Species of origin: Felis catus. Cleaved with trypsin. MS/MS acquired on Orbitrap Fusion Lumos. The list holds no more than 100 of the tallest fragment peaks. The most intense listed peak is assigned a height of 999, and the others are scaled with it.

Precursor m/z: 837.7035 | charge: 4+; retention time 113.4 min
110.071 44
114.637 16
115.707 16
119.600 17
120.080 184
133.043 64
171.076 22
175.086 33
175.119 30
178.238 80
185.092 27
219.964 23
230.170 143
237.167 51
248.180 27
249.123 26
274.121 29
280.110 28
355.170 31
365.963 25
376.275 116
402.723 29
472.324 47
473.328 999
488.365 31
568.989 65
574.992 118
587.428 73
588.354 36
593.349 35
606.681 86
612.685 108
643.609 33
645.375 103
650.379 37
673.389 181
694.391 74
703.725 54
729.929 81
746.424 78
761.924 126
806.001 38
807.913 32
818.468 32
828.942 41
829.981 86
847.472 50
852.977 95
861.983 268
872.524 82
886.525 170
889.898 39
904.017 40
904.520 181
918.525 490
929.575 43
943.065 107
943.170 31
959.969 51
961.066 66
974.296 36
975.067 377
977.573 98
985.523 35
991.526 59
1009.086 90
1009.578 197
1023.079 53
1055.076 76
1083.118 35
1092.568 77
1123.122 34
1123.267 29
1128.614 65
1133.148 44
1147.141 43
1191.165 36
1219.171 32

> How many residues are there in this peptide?
Its length is 24 residues.

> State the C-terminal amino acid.
It is lysine (K).

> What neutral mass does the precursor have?
Neutral mass = 4 × (m/z − 1.00728) = 3346.785 Da.

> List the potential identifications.
* [TMT6plex]-K[TMT6plex]PM[Oxidation]PPRPEDLSIIC[Carbamidomethyl]FTSGTTGDPK[TMT6plex] | almost certain, 99%

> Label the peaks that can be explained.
{"y1+": 376.275, "y2+": 473.328, "y2++": 237.167, "y3+": 588.354, "y4+": 645.375, "y5+": 746.424, "y6+": 847.472, "y8+": 991.526, "y9+": 1092.568, "b1+": 587.428, "b9++": 761.924, "b10++": 818.468, "b11++": 861.983, "b11+++": 574.992, "b12++": 918.525, "b12+++": 612.685, "b13++": 975.067, "b13+++": 650.379, "b14++": 1055.076, "b14+++": 703.725, "b15++": 1128.614, "b11-H2O++": 852.977, "int. FT": 249.123, "int. IC[Carbamidomethyl]": 274.121, "imm. F": 120.080, "imm. C(cam)": 133.043, "whole tag": 230.170}